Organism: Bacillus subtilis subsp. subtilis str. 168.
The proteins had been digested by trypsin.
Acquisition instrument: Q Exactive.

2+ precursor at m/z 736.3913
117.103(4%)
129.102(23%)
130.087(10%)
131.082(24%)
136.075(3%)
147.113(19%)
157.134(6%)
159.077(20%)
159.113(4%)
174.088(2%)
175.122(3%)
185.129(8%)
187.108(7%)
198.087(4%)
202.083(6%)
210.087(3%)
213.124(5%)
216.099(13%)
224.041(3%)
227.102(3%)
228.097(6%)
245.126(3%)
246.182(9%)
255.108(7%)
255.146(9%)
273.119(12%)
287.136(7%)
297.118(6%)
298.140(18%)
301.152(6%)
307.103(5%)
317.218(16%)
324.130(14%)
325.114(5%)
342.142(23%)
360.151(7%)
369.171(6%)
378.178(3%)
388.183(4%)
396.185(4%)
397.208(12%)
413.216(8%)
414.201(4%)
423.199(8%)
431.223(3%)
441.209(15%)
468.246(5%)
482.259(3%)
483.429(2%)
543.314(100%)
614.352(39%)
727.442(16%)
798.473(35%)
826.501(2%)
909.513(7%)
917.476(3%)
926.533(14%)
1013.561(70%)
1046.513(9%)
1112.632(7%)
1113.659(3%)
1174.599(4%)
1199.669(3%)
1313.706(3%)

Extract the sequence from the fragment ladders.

The uncharged mass of the precursor at m/z 736.3913 (2+) is 1470.768 Da.

y ladder from the C-terminus, baseline water + proton = 19.018:
y1 147.113: +128.095 = K
y2 246.182: +99.069 = V
y3 317.218: +71.036 = A
y5 543.314: +226.096 = maybe E + P; order not shown
y6 614.352: +71.038 = A
y7 727.442: +113.090 = L/I
y8 798.473: +71.031 = A
y9 926.533: +128.060 = Q
y10 1013.561: +87.028 = S
y11 1112.632: +99.071 = V
y12 1199.669: +87.037 = S
y(n) 1313.706: +114.037 = perhaps N, or G + G
Delta mass, final y ion to intact peptide (MH+): 158.07 = maybe A + S, or G + T; order not shown

b ladder (N-terminus first), start = proton (1.007):
b2 159.077: +158.070 = maybe A + S, or G + T; order not shown
b3 216.099: +57.022 = G
b4 273.119: +57.020 = G
b5 360.151: +87.032 = S

These steps get as far as [158.070 Da]GGSVSQALA[226.096 Da]AVK, leaving the gaps open. L stands for leucine or isoleucine, which have the same mass.

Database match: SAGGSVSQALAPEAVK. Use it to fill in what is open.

The gap of 158.070 is SA, calculated 158.069.
The gap of 226.096 is PE, calculated 226.095.
Whole peptide: calculated 1470.768 Da, measured 1470.768.

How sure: high
Marked peaks: y1-H2O at 129.102; y1-NH3 at 130.087; a2 at 131.082; y1 at 147.113; AL-CO internal at 157.134; b2 at 159.077; SV-CO internal at 159.113; AL internal at 185.129; SV internal at 187.108; b3-H2O at 198.087; GGS internal at 202.083; b3 at 216.099; PE internal at 227.102; a4 at 245.126; y2 at 246.182; b4-H2O at 255.108; b4 at 273.119; SQA internal at 287.136; APE internal at 298.140; GGSV internal at 301.152; y3 at 317.218; b5-H2O at 342.142; b5 at 360.151; PEAV internal at 397.208; b6-H2O at 441.209; y5 at 543.314; y6 at 614.352; y7 at 727.442; y8 at 798.473; y9-NH3 at 909.513; y9 at 926.533; y10 at 1013.561; y11 at 1112.632; y12 at 1199.669; y14 at 1313.706